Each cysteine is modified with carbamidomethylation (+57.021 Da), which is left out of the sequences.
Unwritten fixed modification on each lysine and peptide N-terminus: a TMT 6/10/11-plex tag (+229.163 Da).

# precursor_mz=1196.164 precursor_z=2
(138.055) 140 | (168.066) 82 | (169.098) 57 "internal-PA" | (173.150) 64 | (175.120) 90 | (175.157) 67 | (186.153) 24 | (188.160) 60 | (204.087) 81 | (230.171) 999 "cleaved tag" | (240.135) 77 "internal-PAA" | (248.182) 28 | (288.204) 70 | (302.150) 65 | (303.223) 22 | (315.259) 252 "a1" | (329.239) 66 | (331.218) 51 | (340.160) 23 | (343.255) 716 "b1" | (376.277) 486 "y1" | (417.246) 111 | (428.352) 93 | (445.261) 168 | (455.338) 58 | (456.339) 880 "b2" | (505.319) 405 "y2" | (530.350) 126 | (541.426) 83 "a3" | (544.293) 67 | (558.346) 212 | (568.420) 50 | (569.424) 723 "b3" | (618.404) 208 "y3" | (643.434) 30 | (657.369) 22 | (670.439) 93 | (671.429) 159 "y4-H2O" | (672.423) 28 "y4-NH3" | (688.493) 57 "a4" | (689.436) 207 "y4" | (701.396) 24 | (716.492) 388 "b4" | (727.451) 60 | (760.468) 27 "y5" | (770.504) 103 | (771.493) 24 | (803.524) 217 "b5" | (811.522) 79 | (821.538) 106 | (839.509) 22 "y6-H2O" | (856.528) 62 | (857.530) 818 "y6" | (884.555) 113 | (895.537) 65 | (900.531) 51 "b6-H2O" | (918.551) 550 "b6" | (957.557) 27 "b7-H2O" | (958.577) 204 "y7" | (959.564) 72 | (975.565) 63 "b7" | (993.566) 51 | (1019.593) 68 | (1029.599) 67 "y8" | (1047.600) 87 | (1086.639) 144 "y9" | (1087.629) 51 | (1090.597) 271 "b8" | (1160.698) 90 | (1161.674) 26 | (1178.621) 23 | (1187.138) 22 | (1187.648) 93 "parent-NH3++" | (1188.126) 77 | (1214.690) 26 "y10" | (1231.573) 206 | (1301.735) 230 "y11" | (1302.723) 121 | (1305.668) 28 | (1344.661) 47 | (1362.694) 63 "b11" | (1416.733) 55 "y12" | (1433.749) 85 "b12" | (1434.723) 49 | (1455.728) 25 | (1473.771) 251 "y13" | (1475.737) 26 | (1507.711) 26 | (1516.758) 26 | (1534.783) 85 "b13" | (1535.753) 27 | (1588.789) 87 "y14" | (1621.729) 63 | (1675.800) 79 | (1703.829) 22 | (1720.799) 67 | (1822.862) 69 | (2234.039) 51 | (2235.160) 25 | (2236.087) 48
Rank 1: LLLFSDGN(+0.98)SQGATPAAIEK
Conf.: 99%
Runners-up: none close
PTMs: deamidation on N8
Elemental formula: C101[13C]8H177N23[15N]2O34
Calculated monoisotopic mass: 2390.3099 Da
Bonds covered: 18 of 18
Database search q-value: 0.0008
Source protein: Collagen alpha-1(VI) chain (COL6A1, P12109)
Position in protein: 939-957
Precursor neutral mass: 2390.313 Da

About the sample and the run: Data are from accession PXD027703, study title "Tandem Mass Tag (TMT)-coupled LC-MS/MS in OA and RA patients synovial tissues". The sample analysed here came from Homo sapiens. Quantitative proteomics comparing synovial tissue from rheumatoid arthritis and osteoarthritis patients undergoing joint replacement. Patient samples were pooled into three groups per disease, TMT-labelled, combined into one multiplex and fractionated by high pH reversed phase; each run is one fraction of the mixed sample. Proteins were digested with trypsin. Fragmentation was carried out by HCD, with Q Exactive as the instrument.